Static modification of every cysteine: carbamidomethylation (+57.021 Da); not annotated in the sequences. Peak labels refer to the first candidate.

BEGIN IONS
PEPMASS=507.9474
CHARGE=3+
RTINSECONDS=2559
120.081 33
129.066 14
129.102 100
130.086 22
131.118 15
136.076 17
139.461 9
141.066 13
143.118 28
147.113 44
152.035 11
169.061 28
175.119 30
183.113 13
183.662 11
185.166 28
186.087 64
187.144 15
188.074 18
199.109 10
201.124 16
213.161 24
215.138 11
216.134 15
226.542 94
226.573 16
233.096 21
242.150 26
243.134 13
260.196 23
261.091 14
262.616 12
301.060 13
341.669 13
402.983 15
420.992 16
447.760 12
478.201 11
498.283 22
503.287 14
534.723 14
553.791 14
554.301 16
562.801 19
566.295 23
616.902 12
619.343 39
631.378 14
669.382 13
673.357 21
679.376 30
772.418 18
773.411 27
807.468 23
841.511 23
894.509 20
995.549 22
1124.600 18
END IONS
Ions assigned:
m/z 136.076: imm. Y
m/z 169.061: b2-NH3+
m/z 175.119: y1+
m/z 186.087: b2+
m/z 447.760: y7++
m/z 498.283: y8++
m/z 553.791: y9-H2O++
m/z 562.801: y9++
m/z 566.295: y4+
m/z 619.343: y10++
m/z 679.376: y5+
m/z 807.468: y6+
m/z 894.509: y7+
m/z 995.549: y8+
m/z 1124.600: y9+
Suggested sequence: GQVLETSKIDYIR - 99%
Elemental formula: C67H112N18O22
Theoretical neutral mass: 1520.8199 Da
Mass error: +0.3 ppm
Matched intensity: 30%
Cleavages seen: 9 of 12
Measured neutral mass: 1520.820 Da

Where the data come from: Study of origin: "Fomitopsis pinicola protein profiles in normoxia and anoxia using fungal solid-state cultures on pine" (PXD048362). The sample was obtained from Fomitopsis pinicola. The protease here was trypsin. The instrument was Orbitrap Exploris 480.